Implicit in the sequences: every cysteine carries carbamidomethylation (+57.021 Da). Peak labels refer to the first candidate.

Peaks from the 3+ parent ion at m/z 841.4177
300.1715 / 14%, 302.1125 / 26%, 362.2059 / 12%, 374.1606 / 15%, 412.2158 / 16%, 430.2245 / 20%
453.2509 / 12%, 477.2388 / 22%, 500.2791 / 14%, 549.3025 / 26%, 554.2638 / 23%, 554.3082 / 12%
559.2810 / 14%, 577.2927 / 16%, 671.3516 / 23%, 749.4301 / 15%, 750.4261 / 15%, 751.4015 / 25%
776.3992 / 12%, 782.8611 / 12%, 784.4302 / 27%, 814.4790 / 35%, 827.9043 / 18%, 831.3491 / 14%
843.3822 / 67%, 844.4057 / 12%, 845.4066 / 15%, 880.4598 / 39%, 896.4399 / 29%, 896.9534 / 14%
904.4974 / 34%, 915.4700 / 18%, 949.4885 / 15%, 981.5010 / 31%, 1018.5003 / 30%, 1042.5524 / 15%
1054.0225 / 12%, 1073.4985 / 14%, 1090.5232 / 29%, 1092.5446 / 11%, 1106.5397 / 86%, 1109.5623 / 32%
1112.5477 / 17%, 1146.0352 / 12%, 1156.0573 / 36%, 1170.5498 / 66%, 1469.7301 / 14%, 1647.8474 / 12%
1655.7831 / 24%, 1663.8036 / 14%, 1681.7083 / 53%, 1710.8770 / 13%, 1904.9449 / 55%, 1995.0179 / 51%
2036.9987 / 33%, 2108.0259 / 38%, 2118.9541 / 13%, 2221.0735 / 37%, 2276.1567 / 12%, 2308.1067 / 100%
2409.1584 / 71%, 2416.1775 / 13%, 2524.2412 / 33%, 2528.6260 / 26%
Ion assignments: 671.3516 (y6), 784.4302 (y7 +L), 915.4700 (y8 +M), 896.4399 (y15++), 1904.9449 (y16 +I), 1018.5003 (y17++ +M), 1054.0225 (y18++ +A), 2221.0735 (y19 +N), 2308.1067 (y20 +S), 2409.1584 (y21 +T), 845.4066 (b8), 1146.0352 (y20-NH3++)
Potential peptides:
1. ITSNAMINACRDFLMLAQTHSK, 0.99
Mods: only the fixed ones; Chemical formula: C106H176N32O33S3; Calculated mass: 2521.2240 Da; Explained intensity: 26%; Bond coverage: 11 of 21; Observed mass: 2521.231 Da; Order taken from the database: A9-L14, A17-K22

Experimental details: The biological source of the sample is Mus musculus. The sample was digested using trypsin. Instrument | timsTOF Pro. The software merged each recognised isotope cluster into one peak at charge 1.